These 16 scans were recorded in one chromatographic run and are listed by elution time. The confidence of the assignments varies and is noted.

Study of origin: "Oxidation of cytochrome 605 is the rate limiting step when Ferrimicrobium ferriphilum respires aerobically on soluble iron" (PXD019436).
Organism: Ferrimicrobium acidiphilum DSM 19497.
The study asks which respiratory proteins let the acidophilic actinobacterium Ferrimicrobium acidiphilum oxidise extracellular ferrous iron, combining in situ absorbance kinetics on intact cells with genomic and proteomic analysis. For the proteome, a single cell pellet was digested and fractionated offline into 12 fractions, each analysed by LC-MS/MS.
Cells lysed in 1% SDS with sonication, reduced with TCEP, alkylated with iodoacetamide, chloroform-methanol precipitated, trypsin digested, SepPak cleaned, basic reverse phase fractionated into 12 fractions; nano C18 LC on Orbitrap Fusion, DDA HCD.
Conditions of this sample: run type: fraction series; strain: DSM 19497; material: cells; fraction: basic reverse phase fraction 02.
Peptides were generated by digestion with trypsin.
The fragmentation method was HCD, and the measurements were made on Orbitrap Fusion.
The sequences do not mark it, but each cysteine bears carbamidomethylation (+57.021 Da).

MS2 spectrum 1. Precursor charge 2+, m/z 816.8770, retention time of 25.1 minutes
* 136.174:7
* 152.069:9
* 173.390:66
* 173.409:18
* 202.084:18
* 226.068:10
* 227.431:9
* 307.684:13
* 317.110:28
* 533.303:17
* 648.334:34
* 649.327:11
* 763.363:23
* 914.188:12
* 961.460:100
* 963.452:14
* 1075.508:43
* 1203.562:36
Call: NSDLGANPTN[Deamidated]DGSTIR (prob. 98%)
Intensity explained: 64% | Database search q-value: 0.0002
Peak assignments:
202.084 → b2
317.110 → b3
533.303 → y5
648.334 → y6
763.363 → y7
961.460 → y9
1075.508 → y10
1203.562 → y12

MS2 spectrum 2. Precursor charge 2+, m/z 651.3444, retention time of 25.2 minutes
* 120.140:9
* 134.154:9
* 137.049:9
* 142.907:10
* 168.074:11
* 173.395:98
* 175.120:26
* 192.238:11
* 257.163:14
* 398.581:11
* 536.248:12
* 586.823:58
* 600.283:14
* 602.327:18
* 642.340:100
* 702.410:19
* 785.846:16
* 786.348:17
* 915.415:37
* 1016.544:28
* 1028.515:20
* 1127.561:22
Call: ERANQ[Deamidated]SVELVR (prob. 80%); or ERAN[Deamidated]QSVELVR (prob. 15%)
Peak assignments (top candidate):
175.120 → y1
257.163 → y2-NH3
586.823 → y10(2+)
600.283 → b5
642.340 → precursor-H2O(2+)
702.410 → y6
915.415 → b8
1016.544 → y9
1028.515 → b9
1127.561 → b10

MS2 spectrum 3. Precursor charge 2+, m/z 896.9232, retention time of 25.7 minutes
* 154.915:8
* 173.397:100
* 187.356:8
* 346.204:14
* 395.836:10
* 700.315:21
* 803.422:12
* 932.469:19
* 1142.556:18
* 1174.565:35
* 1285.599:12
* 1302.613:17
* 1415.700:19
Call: M[Oxidation]ETLQNQETDQLAQK (prob. 90%)
Intensity explained: 44% | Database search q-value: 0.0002
Peak assignments:
346.204 → y3
803.422 → y7
932.469 → y8
1174.565 → y10
1285.599 → y11-NH3
1302.613 → y11
1415.700 → y12

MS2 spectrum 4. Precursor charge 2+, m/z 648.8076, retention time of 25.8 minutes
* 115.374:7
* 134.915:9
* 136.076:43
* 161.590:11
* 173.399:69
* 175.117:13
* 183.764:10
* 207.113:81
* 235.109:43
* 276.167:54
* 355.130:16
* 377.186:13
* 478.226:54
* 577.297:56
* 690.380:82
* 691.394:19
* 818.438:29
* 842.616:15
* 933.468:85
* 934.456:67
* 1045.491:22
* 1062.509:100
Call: AYQ[Deamidated]N[Deamidated]QLVSDTR (prob. 95%)
Intensity explained: 74% | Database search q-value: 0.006
Peak assignments:
136.076 → imm Y
175.117 → y1
207.113 → a2
235.109 → b2
276.167 → y2
478.226 → y4
577.297 → y5
690.380 → y6
818.438 → y7
933.468 → y8
1045.491 → y9-NH3
1062.509 → y9

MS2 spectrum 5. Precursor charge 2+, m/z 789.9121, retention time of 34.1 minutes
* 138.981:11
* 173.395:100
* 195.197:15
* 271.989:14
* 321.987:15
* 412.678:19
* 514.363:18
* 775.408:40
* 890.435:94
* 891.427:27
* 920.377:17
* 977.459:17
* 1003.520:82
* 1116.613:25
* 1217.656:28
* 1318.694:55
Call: IM[Oxidation]TTLLN[Deamidated]GLATSNGR (prob. 90%)
Intensity explained: 56% | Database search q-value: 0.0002
Peak assignments:
775.408 → y8
890.435 → y9
1003.520 → y10
1116.613 → y11
1217.656 → y12
1318.694 → y13

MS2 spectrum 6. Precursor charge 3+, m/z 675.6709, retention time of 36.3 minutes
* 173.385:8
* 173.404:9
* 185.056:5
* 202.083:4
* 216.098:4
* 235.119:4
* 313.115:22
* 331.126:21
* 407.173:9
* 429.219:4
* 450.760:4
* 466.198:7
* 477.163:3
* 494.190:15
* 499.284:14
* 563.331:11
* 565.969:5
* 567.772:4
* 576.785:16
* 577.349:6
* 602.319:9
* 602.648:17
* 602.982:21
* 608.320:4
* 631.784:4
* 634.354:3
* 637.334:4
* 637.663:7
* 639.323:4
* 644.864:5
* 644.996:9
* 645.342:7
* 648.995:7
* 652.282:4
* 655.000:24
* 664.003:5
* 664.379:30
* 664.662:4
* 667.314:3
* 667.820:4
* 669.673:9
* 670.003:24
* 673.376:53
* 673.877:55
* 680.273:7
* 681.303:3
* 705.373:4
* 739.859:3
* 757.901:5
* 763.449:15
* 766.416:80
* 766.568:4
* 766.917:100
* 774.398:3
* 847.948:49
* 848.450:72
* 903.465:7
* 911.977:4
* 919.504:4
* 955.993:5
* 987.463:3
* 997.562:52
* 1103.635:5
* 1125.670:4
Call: NSQ[Deamidated]YWGYKPHVSGVVFR (prob. 70%); or N[Deamidated]SQYWGYKPHVSGVVFR (prob. 30%)
Peak assignments (top candidate):
185.056 → b2-NH3
202.083 → b2
235.119 → PH internal
313.115 → b3-H2O
331.126 → b3
407.173 → YWG internal
450.760 → y8(2+)
466.198 → a4
477.163 → b4-NH3
494.190 → b4
499.284 → y9(2+)
563.331 → y10(2+)
577.349 → y5
631.784 → b10(2+)
637.663 → y16(3+)
644.864 → y11(2+)
664.379 → y6
669.673 → precursor-H2O(3+)
670.003 → precursor-NH3(3+)
673.376 → y12(2+)
673.877 → y12(2+) isotope
680.273 → b5
757.901 → y13-NH3(2+)
763.449 → y7
766.416 → y13(2+)
766.917 → y13(2+) isotope
847.948 → y14(2+)
848.450 → y14(2+) isotope
903.465 → y15-H2O(2+)
955.993 → y16(2+)
997.562 → y9

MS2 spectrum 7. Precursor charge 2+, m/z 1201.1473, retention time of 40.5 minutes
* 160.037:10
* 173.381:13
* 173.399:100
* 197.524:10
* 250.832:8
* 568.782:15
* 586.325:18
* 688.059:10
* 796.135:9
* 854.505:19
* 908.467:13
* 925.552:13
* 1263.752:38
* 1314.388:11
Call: YVTSNNIFAQPQIAPAQAVLQK (prob. 60%); or something unlisted (prob. 40%)
Peak assignments:
854.505 → y8
925.552 → y9
1263.752 → y12

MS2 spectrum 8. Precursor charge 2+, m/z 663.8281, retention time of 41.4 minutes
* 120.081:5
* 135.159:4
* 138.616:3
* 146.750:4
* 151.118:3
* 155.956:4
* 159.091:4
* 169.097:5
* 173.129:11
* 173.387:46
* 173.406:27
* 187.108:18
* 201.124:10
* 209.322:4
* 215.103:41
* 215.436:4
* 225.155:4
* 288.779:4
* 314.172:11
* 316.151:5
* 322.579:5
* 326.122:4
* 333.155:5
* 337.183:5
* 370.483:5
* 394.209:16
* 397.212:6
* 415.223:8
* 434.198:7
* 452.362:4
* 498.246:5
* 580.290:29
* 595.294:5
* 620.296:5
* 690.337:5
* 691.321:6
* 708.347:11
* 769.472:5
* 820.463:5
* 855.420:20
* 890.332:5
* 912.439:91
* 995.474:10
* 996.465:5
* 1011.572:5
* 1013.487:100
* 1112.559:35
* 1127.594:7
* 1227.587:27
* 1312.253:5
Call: VDVTGFQWGW[Trp->Kynurenin]K (prob. 90%)
Intensity explained: 72% | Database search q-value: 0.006
Peak assignments:
120.081 → imm F
159.091 → imm W
173.129 → VT-CO internal
187.108 → a2
201.124 → VT internal
215.103 → b2
314.172 → b3
316.151 → DVT internal
333.155 → GFQ internal
337.183 → y2
394.209 → y3
397.212 → b4-H2O
415.223 → b4
498.246 → y8-H2O(2+)
580.290 → y4
691.321 → y5-NH3
708.347 → y5
855.420 → y6
912.439 → y7
995.474 → y8-H2O
996.465 → y8-NH3
1013.487 → y8
1112.559 → y9
1227.587 → y10

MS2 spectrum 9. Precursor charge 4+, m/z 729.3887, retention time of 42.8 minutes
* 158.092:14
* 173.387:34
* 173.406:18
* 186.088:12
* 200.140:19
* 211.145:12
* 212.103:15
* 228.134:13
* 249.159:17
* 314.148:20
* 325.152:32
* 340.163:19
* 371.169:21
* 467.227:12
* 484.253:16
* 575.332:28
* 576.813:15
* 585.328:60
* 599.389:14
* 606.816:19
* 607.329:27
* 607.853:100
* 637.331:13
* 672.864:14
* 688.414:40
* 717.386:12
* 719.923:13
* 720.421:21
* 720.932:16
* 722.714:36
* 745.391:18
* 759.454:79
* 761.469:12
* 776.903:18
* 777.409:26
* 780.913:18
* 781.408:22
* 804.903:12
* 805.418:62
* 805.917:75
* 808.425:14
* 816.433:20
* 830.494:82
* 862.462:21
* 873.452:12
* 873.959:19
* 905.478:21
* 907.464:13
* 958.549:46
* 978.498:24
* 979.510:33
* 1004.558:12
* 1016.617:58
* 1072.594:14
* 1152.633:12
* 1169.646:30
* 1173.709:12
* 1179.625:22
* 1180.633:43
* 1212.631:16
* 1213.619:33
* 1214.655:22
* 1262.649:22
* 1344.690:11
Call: NAQGIGISN[Deamidated]GGHALVVAANPNQAAITLWR (prob. 80%); or something unlisted (prob. 20%)
Peak assignments:
158.092 → a2
186.088 → b2
228.134 → GIG internal
314.148 → b3
340.163 → PNQ internal
371.169 → b4
467.227 → b5-NH3
484.253 → b5
575.332 → y4
576.813 → y10-NH3(2+)
585.328 → y10(2+)
637.331 → b7-NH3
688.414 → y5
745.391 → b16(2+)
759.454 → y6
780.913 → b17(2+)
781.408 → b17(2+) isotope
816.433 → b18(2+)
830.494 → y7
873.452 → b19(2+)
873.959 → b19(2+) isotope
958.549 → y8
1072.594 → y9
1169.646 → y10
1212.631 → b26-NH3(2+)

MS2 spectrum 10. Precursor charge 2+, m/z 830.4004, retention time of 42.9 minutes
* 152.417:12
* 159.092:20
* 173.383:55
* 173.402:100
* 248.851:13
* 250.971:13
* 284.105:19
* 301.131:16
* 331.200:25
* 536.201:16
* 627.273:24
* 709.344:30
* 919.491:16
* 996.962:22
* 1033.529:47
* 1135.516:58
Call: HLTGWNPLNPYANY (prob. 60%); or something unlisted (prob. 40%)
Peak assignments:
159.092 → imm W
627.273 → y5
709.344 → b6
919.491 → b8
1033.529 → b9

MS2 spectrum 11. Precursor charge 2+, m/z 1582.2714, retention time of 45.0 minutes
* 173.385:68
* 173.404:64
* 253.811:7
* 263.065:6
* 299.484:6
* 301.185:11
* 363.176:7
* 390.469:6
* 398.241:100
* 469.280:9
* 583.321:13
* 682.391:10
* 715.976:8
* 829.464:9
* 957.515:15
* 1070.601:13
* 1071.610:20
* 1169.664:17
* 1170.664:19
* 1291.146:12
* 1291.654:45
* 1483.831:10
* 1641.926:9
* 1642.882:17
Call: FYSGQPAN[Deamidated]GN[Deamidated]GGEQLSATNVVIQFVNAPPGK (prob. 35%); or FYSGQPANGN[Deamidated]GGEQLSATN[Deamidated]VVIQFVNAPPGK (prob. 10%); or FYSGQPAN[Deamidated]GNGGEQLSATN[Deamidated]VVIQFVNAPPGK (prob. 10%); or FYSGQPANGN[Deamidated]GGEQ[Deamidated]LSATNVVIQFVNAPPGK (prob. 10%); or something unlisted (prob. 35%)
Peak assignments (top candidate):
301.185 → y3
398.241 → y4
469.280 → y5
583.321 → y6
682.391 → y7
829.464 → y8
957.515 → y9
1070.601 → y10
1169.664 → y11
1170.664 → y11 isotope
1291.146 → y26(2+)
1483.831 → y14
1641.926 → y16

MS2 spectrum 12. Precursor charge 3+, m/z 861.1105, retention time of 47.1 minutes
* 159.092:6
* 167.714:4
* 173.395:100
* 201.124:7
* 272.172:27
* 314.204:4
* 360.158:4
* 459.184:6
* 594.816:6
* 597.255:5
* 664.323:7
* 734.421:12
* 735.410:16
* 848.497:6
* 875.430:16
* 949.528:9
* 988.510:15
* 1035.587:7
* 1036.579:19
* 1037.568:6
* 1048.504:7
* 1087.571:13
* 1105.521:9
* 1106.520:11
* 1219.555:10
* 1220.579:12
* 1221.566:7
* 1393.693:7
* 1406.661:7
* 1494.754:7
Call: YPNTTINAIVTGDGQSTLGALQ[Deamidated]AFK (prob. 80%); or something unlisted (prob. 20%)
Peak assignments:
459.184 → b4-NH3
735.410 → y7
848.497 → y8
875.430 → b8
949.528 → y9
988.510 → b9
1036.579 → y10
1087.571 → b10
1393.693 → y14
1494.754 → y15

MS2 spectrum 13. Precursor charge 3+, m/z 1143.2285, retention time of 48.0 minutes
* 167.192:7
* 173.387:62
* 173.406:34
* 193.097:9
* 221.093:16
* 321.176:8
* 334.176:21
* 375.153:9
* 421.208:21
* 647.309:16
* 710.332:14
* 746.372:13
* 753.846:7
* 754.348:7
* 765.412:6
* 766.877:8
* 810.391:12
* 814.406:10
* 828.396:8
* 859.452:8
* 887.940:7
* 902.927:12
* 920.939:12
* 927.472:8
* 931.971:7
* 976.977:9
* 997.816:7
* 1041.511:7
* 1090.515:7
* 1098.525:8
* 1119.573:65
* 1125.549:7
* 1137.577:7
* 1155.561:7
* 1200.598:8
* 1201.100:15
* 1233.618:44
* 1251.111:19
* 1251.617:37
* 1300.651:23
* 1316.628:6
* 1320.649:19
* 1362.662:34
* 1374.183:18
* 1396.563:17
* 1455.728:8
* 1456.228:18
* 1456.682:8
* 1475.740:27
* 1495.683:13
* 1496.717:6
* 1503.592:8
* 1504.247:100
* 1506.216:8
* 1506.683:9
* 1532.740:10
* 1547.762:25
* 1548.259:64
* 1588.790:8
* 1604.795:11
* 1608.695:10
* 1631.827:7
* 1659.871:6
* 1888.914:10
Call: GYLSPYFVTNPDRQ[Deamidated]EAILENPYIVYYSSK (prob. 50%); or GYLSPYFVTN[Deamidated]PDRQEAILENPYIVYYSSK (prob. 45%)
Peak assignments (top candidate):
193.097 → a2
221.093 → b2
321.176 → y3
334.176 → b3
421.208 → b4
647.309 → y5
746.372 → y6
810.391 → b7-H2O
828.396 → b7
859.452 → y7
927.472 → b8
976.977 → b17(2+)
1119.573 → y9
1200.598 → y20(2+)
1201.100 → y20(2+) isotope
1233.618 → y10
1251.111 → y21(2+)
1251.617 → y21(2+) isotope
1300.651 → y22(2+)
1362.662 → y11
1374.183 → y23(2+)
1455.728 → y24(2+)
1456.228 → y24(2+) isotope
1475.740 → y12
1504.247 → y25(2+)
1547.762 → y26(2+)
1548.259 → y26(2+) isotope
1588.790 → b27-H2O(2+)
1659.871 → y14

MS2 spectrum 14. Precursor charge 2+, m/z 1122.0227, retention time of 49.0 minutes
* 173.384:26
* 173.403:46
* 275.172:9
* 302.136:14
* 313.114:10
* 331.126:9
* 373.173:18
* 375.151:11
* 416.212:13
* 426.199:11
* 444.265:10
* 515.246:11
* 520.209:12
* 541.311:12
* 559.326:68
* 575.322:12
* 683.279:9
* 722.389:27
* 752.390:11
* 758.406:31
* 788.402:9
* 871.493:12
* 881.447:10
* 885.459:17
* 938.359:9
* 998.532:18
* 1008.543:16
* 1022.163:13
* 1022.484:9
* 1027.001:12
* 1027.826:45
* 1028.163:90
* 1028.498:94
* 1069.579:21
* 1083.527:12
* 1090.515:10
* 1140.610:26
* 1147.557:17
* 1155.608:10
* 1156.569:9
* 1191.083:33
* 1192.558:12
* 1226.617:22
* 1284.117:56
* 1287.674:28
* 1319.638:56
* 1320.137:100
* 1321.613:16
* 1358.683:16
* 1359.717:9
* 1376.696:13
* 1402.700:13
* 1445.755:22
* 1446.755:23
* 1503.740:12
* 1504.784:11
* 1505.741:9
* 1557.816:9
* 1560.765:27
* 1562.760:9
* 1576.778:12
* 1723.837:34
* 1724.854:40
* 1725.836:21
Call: SDVAM[Oxidation]YDSAFAALYYPW[Oxidation]IK (prob. 65%); or SDVAM[Oxidation]YDSAFAALYYP[Oxidation]WIK (prob. 10%); or something unlisted (prob. 25%)
Peak assignments (top candidate):
302.136 → b3
373.173 → b4
444.265 → y3-H2O
520.209 → b5
559.326 → y4
683.279 → b6
722.389 → y5
885.459 → y6
938.359 → b9-H2O
998.532 → y7
1069.579 → y8
1140.610 → y9
1287.674 → y10
1445.755 → y12
1446.755 → y12 isotope
1560.765 → y13
1723.837 → y14
1724.854 → y14 isotope

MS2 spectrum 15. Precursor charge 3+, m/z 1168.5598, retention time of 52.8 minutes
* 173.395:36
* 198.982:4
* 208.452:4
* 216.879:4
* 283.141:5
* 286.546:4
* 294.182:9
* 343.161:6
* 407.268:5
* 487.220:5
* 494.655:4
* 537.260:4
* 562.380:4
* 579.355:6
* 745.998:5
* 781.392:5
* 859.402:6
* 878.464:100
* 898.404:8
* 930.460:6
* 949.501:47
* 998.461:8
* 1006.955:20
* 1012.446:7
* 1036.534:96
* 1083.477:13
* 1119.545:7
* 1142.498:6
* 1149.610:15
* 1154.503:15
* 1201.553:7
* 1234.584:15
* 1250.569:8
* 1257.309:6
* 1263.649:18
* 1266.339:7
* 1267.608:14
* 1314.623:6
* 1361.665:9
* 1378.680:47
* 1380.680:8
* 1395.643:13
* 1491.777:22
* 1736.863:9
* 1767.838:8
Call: YFSNAN[Deamidated]SLNAALQSGQ[Deamidated]VNMIDNLSAPSDATLFK (prob. 35%); or YFSN[Deamidated]ANSLNAALQSGQ[Deamidated]VNMIDNLSAPSDATLFK (prob. 30%); or YFSNAN[Deamidated]SLNAALQ[Deamidated]SGQVNMIDNLSAPSDATLFK (prob. 10%); or YFSN[Deamidated]ANSLNAALQ[Deamidated]SGQVNMIDNLSAPSDATLFK (prob. 10%); or something unlisted (prob. 15%)
Peak assignments (top candidate):
283.141 → a2
294.182 → y2
343.161 → Q[Deamidated]VN internal
407.268 → y3
579.355 → y5
878.464 → y8
898.404 → b8
949.501 → y9
1012.446 → b9
1036.534 → y10
1083.477 → b10
1149.610 → y11
1154.503 → b11
1250.569 → b12-NH3
1263.649 → y12
1267.608 → b12
1361.665 → y13-NH3
1378.680 → y13
1395.643 → b13
1491.777 → y14
1736.863 → y16
1767.838 → b17

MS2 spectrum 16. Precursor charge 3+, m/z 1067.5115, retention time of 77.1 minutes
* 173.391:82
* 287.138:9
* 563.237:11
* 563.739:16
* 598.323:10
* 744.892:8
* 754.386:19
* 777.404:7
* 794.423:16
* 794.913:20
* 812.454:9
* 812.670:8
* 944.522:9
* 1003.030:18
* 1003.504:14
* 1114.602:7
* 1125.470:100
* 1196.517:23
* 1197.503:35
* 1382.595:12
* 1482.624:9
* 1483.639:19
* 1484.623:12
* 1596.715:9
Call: QAGINITLSSASFNTVITN[Deamidated]AAPCTSSQASCK (prob. 50%); or something unlisted (prob. 50%)
Peak assignments:
287.138 → SQA internal
563.237 → y10(2+)
1125.470 → y10
1196.517 → y11
1382.595 → y13
1483.639 → y14
1596.715 → y15